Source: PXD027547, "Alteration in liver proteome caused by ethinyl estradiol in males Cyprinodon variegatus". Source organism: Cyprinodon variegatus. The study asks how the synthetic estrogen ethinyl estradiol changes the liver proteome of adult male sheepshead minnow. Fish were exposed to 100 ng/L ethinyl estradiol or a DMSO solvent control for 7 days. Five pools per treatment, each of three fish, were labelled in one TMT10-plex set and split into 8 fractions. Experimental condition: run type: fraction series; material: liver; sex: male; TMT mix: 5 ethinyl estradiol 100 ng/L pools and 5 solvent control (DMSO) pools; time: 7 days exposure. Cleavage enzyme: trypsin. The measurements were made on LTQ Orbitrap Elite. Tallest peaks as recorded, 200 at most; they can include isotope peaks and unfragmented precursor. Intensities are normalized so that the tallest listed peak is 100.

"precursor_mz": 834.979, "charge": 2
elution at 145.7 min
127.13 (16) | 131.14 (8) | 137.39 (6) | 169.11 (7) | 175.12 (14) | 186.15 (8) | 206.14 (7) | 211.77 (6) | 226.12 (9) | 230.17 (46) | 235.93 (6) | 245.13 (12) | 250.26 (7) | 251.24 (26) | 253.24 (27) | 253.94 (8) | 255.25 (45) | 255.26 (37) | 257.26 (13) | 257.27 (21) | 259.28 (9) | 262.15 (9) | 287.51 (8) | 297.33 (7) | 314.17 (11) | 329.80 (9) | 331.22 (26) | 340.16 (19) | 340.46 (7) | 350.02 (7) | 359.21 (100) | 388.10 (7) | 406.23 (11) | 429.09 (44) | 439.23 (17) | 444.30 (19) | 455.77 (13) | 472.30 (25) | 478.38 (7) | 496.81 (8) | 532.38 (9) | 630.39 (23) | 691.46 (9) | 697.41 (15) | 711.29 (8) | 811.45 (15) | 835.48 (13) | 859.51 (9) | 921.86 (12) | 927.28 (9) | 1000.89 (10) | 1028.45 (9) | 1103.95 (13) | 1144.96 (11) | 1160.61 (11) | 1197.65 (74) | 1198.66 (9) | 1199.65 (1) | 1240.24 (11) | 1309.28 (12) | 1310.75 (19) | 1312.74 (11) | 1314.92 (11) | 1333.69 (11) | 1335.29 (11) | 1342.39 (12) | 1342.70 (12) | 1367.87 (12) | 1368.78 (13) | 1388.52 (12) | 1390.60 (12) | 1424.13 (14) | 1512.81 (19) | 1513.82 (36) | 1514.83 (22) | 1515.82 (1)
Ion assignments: [(175.12, "y1"), (262.15, "y2"), (630.39, "y6"), (1197.65, "y11"), (1310.75, "y12"), (359.21, "b1"), (472.30, "b2"), (697.41, "b4"), (811.45, "b5"), (245.13, "y2-NH3"), (331.22, "a1"), (444.30, "a2"), (314.17, "internal-EAL"), (340.16, "internal-PQN"), (439.23, "internal-PQNV"), (230.17, "tag ion"), (127.13, "tag reporter"), (131.14, "tag reporter"), (1198.66, "y11 isotope"), (1199.65, "y11 2nd isotope")]
Rank 1: (+229.16)-ELPQNVEALLASR
Match confidence: 99%
Alternative assignments: n/a
Modifications: a TMT 6/10/11-plex tag on the N-terminus
Monoisotopic mass: 1667.9409 Da
Source protein: Major vault protein (A0A3Q2D114)
Taxon: Cyprinodon variegatus
Observed mass: 1667.943 Da
Order not shown by the fragments: P3-Q4, V6-E7, A8-A11